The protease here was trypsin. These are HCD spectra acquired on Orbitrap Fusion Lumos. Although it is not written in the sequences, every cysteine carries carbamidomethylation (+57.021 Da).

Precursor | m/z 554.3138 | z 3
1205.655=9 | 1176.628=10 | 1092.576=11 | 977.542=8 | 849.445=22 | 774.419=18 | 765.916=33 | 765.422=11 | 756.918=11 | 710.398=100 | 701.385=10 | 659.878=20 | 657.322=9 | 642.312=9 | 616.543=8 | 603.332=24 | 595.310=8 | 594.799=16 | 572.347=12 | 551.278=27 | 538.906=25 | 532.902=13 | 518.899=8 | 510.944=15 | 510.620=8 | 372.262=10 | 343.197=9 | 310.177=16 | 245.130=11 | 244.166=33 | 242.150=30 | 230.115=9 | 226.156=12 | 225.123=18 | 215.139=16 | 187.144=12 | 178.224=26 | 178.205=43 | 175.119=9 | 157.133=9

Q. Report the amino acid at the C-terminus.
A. Lysine, symbol K.

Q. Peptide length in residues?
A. Residues: 14.

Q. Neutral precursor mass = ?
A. From (m/z − 1.00728) × 3 we get 1659.920 Da.

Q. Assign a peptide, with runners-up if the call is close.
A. {"IQTLLDKYNAEKPK": "almost certain"}

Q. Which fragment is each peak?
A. 244.166 [y2 +PK] | 372.262 [y3 +K] | 572.347 [y5 +AE] | 849.445 [y7 +YN] | 977.542 [y8 +K] | 1092.576 [y9 +D] | 1205.655 [y10 +L] | 603.332 [y10^2] | 659.878 [y11^2 +L] | 710.398 [y12^2 +T] | 774.419 [y13^2 +Q] | 242.150 [b2 +IQ] | 343.197 [b3 +T] | 226.156 [y2-H2O] | 701.385 [y12-H2O^2] | 765.422 [y13-H2O^2] | 765.916 [y13-NH3^2] | 225.123 [b2-NH3] | 187.144 [int. TL-CO] | 215.139 [int. TL] | 230.115 [int. QT]

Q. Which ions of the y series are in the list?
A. y2, y3, y5, y7, y8, y9, y10, y11, y12 and y13.

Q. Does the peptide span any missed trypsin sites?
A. 1 found, after K7.